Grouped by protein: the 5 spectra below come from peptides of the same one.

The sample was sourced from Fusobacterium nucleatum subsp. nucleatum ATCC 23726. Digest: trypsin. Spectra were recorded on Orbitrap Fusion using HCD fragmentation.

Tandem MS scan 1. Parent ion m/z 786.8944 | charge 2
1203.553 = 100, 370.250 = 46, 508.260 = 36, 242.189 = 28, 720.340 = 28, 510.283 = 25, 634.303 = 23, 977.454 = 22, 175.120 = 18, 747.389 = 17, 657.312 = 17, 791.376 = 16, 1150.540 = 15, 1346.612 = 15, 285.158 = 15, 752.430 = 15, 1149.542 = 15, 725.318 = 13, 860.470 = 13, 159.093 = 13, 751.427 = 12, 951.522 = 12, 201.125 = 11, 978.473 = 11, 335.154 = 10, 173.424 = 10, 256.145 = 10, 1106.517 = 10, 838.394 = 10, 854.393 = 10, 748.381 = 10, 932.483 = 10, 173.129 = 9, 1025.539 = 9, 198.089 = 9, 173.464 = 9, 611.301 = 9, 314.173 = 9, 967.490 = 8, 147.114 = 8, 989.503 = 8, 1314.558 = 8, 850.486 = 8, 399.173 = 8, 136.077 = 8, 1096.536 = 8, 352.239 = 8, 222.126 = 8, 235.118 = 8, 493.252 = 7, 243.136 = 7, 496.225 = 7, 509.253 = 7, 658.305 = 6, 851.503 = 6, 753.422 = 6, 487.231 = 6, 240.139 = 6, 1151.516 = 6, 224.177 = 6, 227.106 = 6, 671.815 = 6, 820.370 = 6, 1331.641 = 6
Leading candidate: LKQPEWAPDFGER (99%)
Marked peaks:
1203.553 = 100 y10, 370.250 = 46 b3, 508.260 = 36 y4, 242.189 = 28 b2, 720.340 = 28 y6, 510.283 = 25 ?, 634.303 = 23 ?, 977.454 = 22 y8, 175.120 = 18 y1, 747.389 = 17 ?, 657.312 = 17 y11-H2O^2+, 791.376 = 16 y7, 1150.540 = 15 ?, 1346.612 = 15 ?, 285.158 = 15 ?, 752.430 = 15 ?, 1149.542 = 15 ?, 725.318 = 13 ?, 860.470 = 13 ?, 159.093 = 13 imm. W, 751.427 = 12 ?, 951.522 = 12 ?, 201.125 = 11 ?, 978.473 = 11 ?, 335.154 = 10 ?, 173.424 = 10 ?, 256.145 = 10 ?, 1106.517 = 10 y9, 838.394 = 10 ?, 854.393 = 10 ?, 748.381 = 10 ?, 932.483 = 10 ?, 173.129 = 9 ?, 1025.539 = 9 ?, 198.089 = 9 ?, 173.464 = 9 ?, 611.301 = 9 ?, 314.173 = 9 ?, 967.490 = 8 ?, 147.114 = 8 ?, 989.503 = 8 ?, 1314.558 = 8 ?, 850.486 = 8 ?, 399.173 = 8 ?, 136.077 = 8 ?, 1096.536 = 8 ?, 352.239 = 8 b3-H2O, 222.126 = 8 ?, 235.118 = 8 ?, 493.252 = 7 ?, 243.136 = 7 ?, 496.225 = 7 ?, 509.253 = 7 ?, 658.305 = 6 ?, 851.503 = 6 ?, 753.422 = 6 ?, 487.231 = 6 ?, 240.139 = 6 ?, 1151.516 = 6 ?, 224.177 = 6 b2-H2O, 227.106 = 6 ?, 671.815 = 6 ?, 820.370 = 6 ?, 1331.641 = 6 ?

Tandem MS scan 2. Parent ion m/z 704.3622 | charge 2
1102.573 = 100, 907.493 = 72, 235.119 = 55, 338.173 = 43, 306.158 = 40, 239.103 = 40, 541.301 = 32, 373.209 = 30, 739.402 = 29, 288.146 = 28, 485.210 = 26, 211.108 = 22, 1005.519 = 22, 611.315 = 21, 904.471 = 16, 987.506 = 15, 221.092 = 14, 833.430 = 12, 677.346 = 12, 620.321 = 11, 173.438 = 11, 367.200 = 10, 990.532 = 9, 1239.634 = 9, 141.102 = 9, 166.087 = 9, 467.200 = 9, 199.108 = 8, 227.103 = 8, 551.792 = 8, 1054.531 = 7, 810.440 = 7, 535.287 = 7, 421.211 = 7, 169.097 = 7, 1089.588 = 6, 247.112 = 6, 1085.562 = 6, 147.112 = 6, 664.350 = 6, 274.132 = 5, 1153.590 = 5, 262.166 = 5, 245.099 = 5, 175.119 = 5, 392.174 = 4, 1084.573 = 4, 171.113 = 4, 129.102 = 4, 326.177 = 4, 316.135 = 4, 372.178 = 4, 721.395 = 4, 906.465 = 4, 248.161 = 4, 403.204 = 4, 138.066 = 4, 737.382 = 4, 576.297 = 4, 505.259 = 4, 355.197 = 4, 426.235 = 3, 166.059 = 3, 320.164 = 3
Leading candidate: APHPTAGVTAIGC[Carbamidomethyl]R (99%)
Marked peaks:
1102.573 = 100 y11, 907.493 = 72 ?, 235.119 = 55 ?, 338.173 = 43 ?, 306.158 = 40 b3, 239.103 = 40 ?, 541.301 = 32 ?, 373.209 = 30 ?, 739.402 = 29 ?, 288.146 = 28 b3-H2O, 485.210 = 26 ?, 211.108 = 22 ?, 1005.519 = 22 y10, 611.315 = 21 y12-H2O^2+, 904.471 = 16 y9, 987.506 = 15 y10-H2O, 221.092 = 14 ?, 833.430 = 12 y8, 677.346 = 12 y6, 620.321 = 11 y12^2+, 173.438 = 11 ?, 367.200 = 10 ?, 990.532 = 9 ?, 1239.634 = 9 y12, 141.102 = 9 a2, 166.087 = 9 ?, 467.200 = 9 ?, 199.108 = 8 ?, 227.103 = 8 ?, 551.792 = 8 y11^2+, 1054.531 = 7 ?, 810.440 = 7 ?, 535.287 = 7 ?, 421.211 = 7 ?, 169.097 = 7 b2, 1089.588 = 6 ?, 247.112 = 6 ?, 1085.562 = 6 y11-NH3, 147.112 = 6 ?, 664.350 = 6 ?, 274.132 = 5 ?, 1153.590 = 5 ?, 262.166 = 5 ?, 245.099 = 5 ?, 175.119 = 5 y1, 392.174 = 4 y3, 1084.573 = 4 y11-H2O, 171.113 = 4 ?, 129.102 = 4 ?, 326.177 = 4 ?, 316.135 = 4 ?, 372.178 = 4 ?, 721.395 = 4 ?, 906.465 = 4 ?, 248.161 = 4 ?, 403.204 = 4 b4, 138.066 = 4 ?, 737.382 = 4 ?, 576.297 = 4 y5, 505.259 = 4 y4, 355.197 = 4 ?, 426.235 = 3 internal-PTAGV, 166.059 = 3 ?, 320.164 = 3 ?

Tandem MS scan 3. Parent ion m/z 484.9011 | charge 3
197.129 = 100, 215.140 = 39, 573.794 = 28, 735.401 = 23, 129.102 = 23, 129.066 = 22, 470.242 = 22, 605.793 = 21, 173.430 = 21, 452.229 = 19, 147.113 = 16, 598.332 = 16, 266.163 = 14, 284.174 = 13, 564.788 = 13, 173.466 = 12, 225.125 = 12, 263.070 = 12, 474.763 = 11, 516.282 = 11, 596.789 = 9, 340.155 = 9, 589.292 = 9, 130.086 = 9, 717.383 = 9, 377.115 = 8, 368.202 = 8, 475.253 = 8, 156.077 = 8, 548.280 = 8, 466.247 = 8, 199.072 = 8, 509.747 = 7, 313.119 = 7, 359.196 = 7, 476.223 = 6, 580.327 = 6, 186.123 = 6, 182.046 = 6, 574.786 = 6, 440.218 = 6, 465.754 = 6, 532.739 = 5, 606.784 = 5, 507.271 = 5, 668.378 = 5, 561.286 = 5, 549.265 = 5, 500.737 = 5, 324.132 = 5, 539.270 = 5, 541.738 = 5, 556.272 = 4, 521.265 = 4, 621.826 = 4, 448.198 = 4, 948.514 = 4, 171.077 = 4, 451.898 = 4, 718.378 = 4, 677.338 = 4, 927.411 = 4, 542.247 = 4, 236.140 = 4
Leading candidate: EIDM[Oxidation]NVHKGEHK (99%)
Marked peaks:
197.129 = 100 ?, 215.140 = 39 a2, 573.794 = 28 y10-CH4SO^2+, 735.401 = 23 y6, 129.102 = 23 ?, 129.066 = 22 ?, 470.242 = 22 y4, 605.793 = 21 y10^2+, 173.430 = 21 ?, 452.229 = 19 y4-H2O, 147.113 = 16 y1, 598.332 = 16 y5, 266.163 = 14 y2-H2O, 284.174 = 13 y2, 564.788 = 13 ?, 173.466 = 12 ?, 225.125 = 12 b2-H2O, 263.070 = 12 ?, 474.763 = 11 y8^2+, 516.282 = 11 y9-CH4SO^2+, 596.789 = 9 y10-H2O^2+, 340.155 = 9 b3-H2O, 589.292 = 9 ?, 130.086 = 9 y1-NH3, 717.383 = 9 y6-H2O, 377.115 = 8 internal-DM[Oxidation]N, 368.202 = 8 y6^2+, 475.253 = 8 ?, 156.077 = 8 ?, 548.280 = 8 y9^2+, 466.247 = 8 y8-NH3^2+, 199.072 = 8 ?, 509.747 = 7 ?, 313.119 = 7 ?, 359.196 = 7 y6-H2O^2+, 476.223 = 6 ?, 580.327 = 6 y5-H2O, 186.123 = 6 ?, 182.046 = 6 ?, 574.786 = 6 ?, 440.218 = 6 ?, 465.754 = 6 y8-H2O^2+, 532.739 = 5 ?, 606.784 = 5 ?, 507.271 = 5 ?, 668.378 = 5 ?, 561.286 = 5 ?, 549.265 = 5 ?, 500.737 = 5 ?, 324.132 = 5 internal-GEH, 539.270 = 5 y9-H2O^2+, 541.738 = 5 ?, 556.272 = 4 ?, 521.265 = 4 ?, 621.826 = 4 ?, 448.198 = 4 ?, 948.514 = 4 y8, 171.077 = 4 ?, 451.898 = 4 ?, 718.378 = 4 y6-NH3, 677.338 = 4 ?, 927.411 = 4 ?, 542.247 = 4 ?, 236.140 = 4 ?

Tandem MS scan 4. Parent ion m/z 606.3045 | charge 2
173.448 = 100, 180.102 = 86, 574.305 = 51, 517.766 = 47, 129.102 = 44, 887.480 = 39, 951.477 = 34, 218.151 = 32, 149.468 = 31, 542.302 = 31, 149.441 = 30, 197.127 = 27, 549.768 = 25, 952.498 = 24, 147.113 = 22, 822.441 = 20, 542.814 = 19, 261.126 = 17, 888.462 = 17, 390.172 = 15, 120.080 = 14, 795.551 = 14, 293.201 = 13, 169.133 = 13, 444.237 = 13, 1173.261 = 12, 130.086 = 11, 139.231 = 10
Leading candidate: IM[Oxidation]ETVKM[Oxidation]EAK (99%)
Marked peaks:
173.448 = 100 ?, 180.102 = 86 ?, 574.305 = 51 prec-CH4SO^2+, 517.766 = 47 y9-CH4SO^2+, 129.102 = 44 y1-H2O, 887.480 = 39 y8-CH4SO, 951.477 = 34 y8, 218.151 = 32 y2, 149.468 = 31 ?, 542.302 = 31 ?, 149.441 = 30 ?, 197.127 = 27 b2-CH4SO, 549.768 = 25 y9^2+, 952.498 = 24 ?, 147.113 = 22 y1, 822.441 = 20 y7, 542.814 = 19 ?, 261.126 = 17 b2, 888.462 = 17 ?, 390.172 = 15 b3, 120.080 = 14 ?, 795.551 = 14 ?, 293.201 = 13 ?, 169.133 = 13 ?, 444.237 = 13 ?, 1173.261 = 12 ?, 130.086 = 11 y1-NH3, 139.231 = 10 ?

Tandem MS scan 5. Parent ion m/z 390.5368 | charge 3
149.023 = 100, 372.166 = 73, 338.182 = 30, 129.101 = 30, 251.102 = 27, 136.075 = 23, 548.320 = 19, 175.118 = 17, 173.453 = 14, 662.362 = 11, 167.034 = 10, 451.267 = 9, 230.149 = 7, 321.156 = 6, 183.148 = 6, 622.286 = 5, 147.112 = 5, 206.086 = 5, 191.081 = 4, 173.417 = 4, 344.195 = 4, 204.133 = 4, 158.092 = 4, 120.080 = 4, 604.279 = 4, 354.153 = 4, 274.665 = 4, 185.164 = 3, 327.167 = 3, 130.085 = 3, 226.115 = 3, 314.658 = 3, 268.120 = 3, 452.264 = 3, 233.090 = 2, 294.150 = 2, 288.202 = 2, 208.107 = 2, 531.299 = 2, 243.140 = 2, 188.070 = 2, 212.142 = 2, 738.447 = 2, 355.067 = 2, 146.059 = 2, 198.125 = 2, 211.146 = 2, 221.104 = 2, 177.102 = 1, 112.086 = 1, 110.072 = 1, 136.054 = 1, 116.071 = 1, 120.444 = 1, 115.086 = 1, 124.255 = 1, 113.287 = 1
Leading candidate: DYTKNPIYR (99%)
Marked peaks:
149.023 = 100 ?, 372.166 = 73 ?, 338.182 = 30 y2, 129.101 = 30 ?, 251.102 = 27 a2, 136.075 = 23 imm. Y, 548.320 = 19 y4, 175.118 = 17 y1, 173.453 = 14 ?, 662.362 = 11 y5, 167.034 = 10 ?, 451.267 = 9 y3, 230.149 = 7 ?, 321.156 = 6 y2-NH3, 183.148 = 6 ?, 622.286 = 5 b5, 147.112 = 5 ?, 206.086 = 5 ?, 191.081 = 4 ?, 173.417 = 4 ?, 344.195 = 4 internal-TKN, 204.133 = 4 ?, 158.092 = 4 y1-NH3, 120.080 = 4 ?, 604.279 = 4 ?, 354.153 = 4 ?, 274.665 = 4 y4^2+, 185.164 = 3 ?, 327.167 = 3 ?, 130.085 = 3 ?, 226.115 = 3 ?, 314.658 = 3 ?, 268.120 = 3 ?, 452.264 = 3 ?, 233.090 = 2 ?, 294.150 = 2 ?, 288.202 = 2 ?, 208.107 = 2 ?, 531.299 = 2 y4-NH3, 243.140 = 2 ?, 188.070 = 2 ?, 212.142 = 2 ?, 738.447 = 2 ?, 355.067 = 2 ?, 146.059 = 2 ?, 198.125 = 2 ?, 211.146 = 2 ?, 221.104 = 2 ?, 177.102 = 1 ?, 112.086 = 1 imm. R-NH3, 110.072 = 1 ?, 136.054 = 1 ?, 116.071 = 1 ?, 120.444 = 1 ?, 115.086 = 1 ?, 124.255 = 1 ?, 113.287 = 1 ?

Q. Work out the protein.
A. glutamate formimidoyltransferase (ftcD, D5RBK0).

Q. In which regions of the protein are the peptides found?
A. EIDMNVHKGEHK (72-83), LKQPEWAPDFGER (153-165), APHPTAGVTAIGCR (166-179), DYTKNPIYR (235-243), IMETVKMEAK (244-253).

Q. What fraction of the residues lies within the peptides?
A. 58 of the 321 residues, or 18%.